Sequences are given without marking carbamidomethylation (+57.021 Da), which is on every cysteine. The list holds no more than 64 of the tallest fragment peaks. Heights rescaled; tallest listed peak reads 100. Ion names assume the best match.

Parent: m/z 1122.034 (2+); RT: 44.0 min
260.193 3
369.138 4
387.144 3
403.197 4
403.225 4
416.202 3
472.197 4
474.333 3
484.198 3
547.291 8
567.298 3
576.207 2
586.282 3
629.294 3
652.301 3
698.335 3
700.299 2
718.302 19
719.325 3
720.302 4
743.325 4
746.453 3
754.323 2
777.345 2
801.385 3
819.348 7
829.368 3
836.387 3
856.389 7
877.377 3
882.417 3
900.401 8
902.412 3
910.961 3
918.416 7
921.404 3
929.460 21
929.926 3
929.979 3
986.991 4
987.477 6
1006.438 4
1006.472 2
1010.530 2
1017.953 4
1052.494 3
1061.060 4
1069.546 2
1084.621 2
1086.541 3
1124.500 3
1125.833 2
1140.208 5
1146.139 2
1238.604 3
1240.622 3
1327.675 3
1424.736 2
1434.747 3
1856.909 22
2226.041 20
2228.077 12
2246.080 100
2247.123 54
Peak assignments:
260.193  y2
474.333  y4
746.453  y7
1238.604  y11
1424.736  y13
1856.909  y17
1086.541  y20++
387.144  b4
484.198  b5
718.302  b7
819.348  b8
918.416  b9
369.138  b4-H2O
700.299  b7-H2O
900.401  b9-H2O
What it could be: {"AAEDPSFTVSTDFESGQTILK": "near certain"}
Modified residues: none; Chemical formula: C98H151N23O37; Matched intensity: 20%; Backbone bonds with an ion: 10 of 20; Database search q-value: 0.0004; Protein match: Elongation factor G (fusA, B8H414); Observed mass: 2242.053 Da

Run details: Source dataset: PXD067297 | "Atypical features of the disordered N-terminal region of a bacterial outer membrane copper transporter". The biological material was derived from Caulobacter vibrioides NA1000. The sample: strain: NA1000; medium: PYE. Enzymatic digestion was performed using trypsin. Instrument = timsTOF Pro.